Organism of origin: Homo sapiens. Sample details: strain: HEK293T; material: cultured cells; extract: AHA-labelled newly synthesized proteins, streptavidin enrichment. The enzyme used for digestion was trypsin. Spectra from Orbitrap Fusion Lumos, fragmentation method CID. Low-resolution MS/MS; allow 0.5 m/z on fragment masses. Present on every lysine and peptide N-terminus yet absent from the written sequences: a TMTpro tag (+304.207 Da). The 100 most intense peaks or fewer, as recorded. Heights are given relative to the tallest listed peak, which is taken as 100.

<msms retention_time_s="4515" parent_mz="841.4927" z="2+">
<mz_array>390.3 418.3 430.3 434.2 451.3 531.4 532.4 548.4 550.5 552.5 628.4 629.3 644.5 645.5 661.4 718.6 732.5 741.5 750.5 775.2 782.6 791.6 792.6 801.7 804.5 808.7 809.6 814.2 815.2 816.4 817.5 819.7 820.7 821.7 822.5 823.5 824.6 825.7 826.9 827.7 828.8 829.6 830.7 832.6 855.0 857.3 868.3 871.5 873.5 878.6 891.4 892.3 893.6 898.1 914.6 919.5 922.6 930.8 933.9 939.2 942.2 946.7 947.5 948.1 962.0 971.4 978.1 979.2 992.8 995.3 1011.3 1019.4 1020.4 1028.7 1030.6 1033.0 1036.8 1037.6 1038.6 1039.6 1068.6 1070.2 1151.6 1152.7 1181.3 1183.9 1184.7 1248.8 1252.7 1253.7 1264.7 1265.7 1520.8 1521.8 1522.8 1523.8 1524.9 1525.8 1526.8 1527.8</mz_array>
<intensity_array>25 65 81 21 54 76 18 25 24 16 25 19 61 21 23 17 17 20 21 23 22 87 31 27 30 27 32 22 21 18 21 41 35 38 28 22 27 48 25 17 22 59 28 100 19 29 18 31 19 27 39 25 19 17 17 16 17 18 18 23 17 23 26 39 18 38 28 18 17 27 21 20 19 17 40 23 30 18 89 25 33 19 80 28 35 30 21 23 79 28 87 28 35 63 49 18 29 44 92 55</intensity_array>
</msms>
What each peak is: a1 at 390.3; b1 at 418.3; y4 at 430.3; b2 at 531.4; b2 M+1 at 532.4; b3 at 644.5; b3 M+1 at 645.5; b4 at 791.6; b4 M+1 at 792.6; y8 at 804.5; prec-H2O++ at 832.6; y9-H2O at 873.5; b5 at 878.6; y9 at 891.4; y9 M+1 at 892.3; b7 at 1036.8; b7 M+1 at 1037.6; y10 at 1038.6; y10 M+1 at 1039.6; y11 at 1151.6; y11 M+1 at 1152.7; b9 at 1252.7; b9 M+1 at 1253.7; y12 at 1264.7; y12 M+1 at 1265.7
Possible identities:
1. LLLFSSATDAAIR (0.99)
Modifications: only the fixed ones
Elemental formula: C70[13C]7H129N17[15N]2O22
Calculated mass: 1680.9735 Da
Mass error: -1.6 ppm
Explained intensity: 37%
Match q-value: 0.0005
Protein match: Transducin beta-like protein 3 (TBL3, Q12788)
Location: 166-178
Protein's organism: Homo sapiens
Observed mass: 1680.971 Da
Residues the ladder does not order: S6-A7, T8-D9, A10-R13